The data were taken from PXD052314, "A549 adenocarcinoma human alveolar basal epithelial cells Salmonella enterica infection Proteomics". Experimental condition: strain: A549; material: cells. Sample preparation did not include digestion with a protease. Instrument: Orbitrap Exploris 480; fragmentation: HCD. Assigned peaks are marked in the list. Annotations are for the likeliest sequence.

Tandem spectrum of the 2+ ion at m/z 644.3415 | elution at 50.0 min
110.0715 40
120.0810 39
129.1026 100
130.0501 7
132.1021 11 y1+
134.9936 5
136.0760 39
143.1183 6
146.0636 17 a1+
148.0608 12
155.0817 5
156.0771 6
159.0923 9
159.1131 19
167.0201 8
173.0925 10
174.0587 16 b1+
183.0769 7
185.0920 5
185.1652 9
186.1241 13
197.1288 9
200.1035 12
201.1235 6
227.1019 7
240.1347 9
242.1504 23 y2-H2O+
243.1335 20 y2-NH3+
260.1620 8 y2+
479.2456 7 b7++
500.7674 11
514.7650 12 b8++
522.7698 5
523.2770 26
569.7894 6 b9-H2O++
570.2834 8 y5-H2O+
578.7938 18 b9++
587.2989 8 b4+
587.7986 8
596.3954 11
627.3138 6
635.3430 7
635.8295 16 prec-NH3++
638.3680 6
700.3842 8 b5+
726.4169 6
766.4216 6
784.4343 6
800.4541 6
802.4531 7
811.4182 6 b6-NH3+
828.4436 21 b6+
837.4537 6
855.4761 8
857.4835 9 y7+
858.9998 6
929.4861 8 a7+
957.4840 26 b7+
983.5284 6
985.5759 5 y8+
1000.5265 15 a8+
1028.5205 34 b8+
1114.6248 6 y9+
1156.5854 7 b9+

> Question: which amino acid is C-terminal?
L/I, leucine or isoleucine.

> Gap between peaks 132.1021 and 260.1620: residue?
Subtraction gives 128.0599, which matches the residue mass of glutamine (Q) (128.0586).

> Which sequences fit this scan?
#1 (+42.01)-MEKRLQEAQL (99%)

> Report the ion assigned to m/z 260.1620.
That peak, m/z 260.1620, is y2+: the last 2 residues (QL), charge 1+.

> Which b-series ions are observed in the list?
b1, b4, b5, b6, b7, b8 and b9.